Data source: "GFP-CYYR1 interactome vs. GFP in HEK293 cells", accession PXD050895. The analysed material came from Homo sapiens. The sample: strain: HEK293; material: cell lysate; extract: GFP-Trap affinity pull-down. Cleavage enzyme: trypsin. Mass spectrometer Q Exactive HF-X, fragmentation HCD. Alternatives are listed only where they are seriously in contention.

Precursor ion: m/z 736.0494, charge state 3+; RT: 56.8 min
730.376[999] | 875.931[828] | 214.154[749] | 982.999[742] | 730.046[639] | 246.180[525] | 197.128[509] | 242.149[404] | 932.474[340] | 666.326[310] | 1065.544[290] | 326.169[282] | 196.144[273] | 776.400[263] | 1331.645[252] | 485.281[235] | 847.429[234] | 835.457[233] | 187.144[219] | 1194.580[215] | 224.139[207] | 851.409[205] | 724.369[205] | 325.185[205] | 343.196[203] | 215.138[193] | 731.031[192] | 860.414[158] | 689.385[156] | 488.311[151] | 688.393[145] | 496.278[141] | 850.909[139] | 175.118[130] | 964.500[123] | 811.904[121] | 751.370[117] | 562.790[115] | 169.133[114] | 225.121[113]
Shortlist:
1. QLTLGAYKHETEFAELEVK, probability 99%
Precursor error: -2.4 ppm | Backbone bonds with an ion: 14 of 18 | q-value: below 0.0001 | Source protein: YEATS domain-containing protein 4 (YEATS4, O95619) | Organism: Homo sapiens | Observed mass: 2205.126 Da | Order taken from the database: Q1-L2, A14-E15, L16-E17, V18-K19
Fragment ions:
| m/z | ion |
|---|---|
| 187.144 | int. LT-CO |
| 197.128 | int. LT-H2O |
| 214.154 | a2 |
| 215.138 | int. LT |
| 224.139 | b2-H2O |
| 225.121 | b2-NH3 |
| 242.149 | b2 |
| 246.180 | y2 |
| 325.185 | b3-H2O |
| 326.169 | b3-NH3 |
| 343.196 | b3 |
| 488.311 | y4 |
| 496.278 | b5-NH3 |
| 562.790 | b10-NH3++ |
| 666.326 | y11++ |
| 688.393 | y6 |
| 730.046 | precursor-H2O+++ |
| 730.376 | y12++ |
| 751.370 | b13-NH3++ |
| 811.904 | y13++ |
| 835.457 | y7 |
| 847.429 | y14++ |
| 850.909 | b15-H2O++ |
| 851.409 | b15-NH3++ |
| 875.931 | y15++ |
| 932.474 | y16++ |
| 964.500 | y8 |
| 982.999 | y17++ |
| 1065.544 | y9 |
| 1194.580 | y10 |
| 1331.645 | y11 |